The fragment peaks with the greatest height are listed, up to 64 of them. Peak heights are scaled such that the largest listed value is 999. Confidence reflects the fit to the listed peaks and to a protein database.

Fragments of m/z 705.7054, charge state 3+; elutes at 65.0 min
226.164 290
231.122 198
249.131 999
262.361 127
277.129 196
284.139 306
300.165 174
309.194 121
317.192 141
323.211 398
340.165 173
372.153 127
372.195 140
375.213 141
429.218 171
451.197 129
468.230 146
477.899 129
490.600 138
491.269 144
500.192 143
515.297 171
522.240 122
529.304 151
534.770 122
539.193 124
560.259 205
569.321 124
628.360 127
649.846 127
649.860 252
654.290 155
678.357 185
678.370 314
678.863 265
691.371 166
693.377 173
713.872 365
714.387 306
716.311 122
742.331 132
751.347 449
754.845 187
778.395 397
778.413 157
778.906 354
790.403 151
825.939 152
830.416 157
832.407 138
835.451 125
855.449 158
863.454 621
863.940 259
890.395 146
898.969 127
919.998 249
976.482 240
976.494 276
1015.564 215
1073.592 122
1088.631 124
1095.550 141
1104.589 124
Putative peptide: EFLGLEAGPPKPKPNQQHQ
Confidence: 0.99
Not ruled out: -
Molecular formula: C95H147N27O28
Error: +1.6 ppm
Share of listed intensity explained: 31%
Bond coverage: 11 of 18
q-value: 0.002
Peptide ends: one end was not made by the enzyme
Peak identities:
* 284.139 = y2
* 372.195 = b3-18
* 429.218 = b4-18
* 522.240 = y4-18
* 649.846 = y11(2+)
* 654.290 = y5
* 678.357 = y12(2+)
* 678.863 = y12(2+)+i
* 713.872 = y13(2+)
* 751.347 = y6
* 778.395 = y14(2+)
* 825.939 = y15-18(2+)
* 863.454 = y16(2+)
* 919.998 = y17(2+)
* 976.494 = y8
* 1104.589 = y9

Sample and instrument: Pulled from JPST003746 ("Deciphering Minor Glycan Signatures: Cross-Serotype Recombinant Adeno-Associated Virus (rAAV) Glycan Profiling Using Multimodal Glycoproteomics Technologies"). The study profiles minor glycan signatures in recombinant adeno-associated virus preparations across serotypes using lectin microarrays and LC-MS/MS glycoproteomics. Runs compare Urtica dioica lectin (UDA) single-step protein-level enrichment with UDA protein/glycopeptide dual enrichment around Asp-N digestion, on vectors of different serotypes including empty capsids. Experimental condition: organism: adeno-associated virus (recombinant vector); strain: AAV serotype 5; material: purified recombinant AAV vector preparation. The digest was prepared with Asp-N. Analysis was carried out on timsTOF fleX MALDI-2.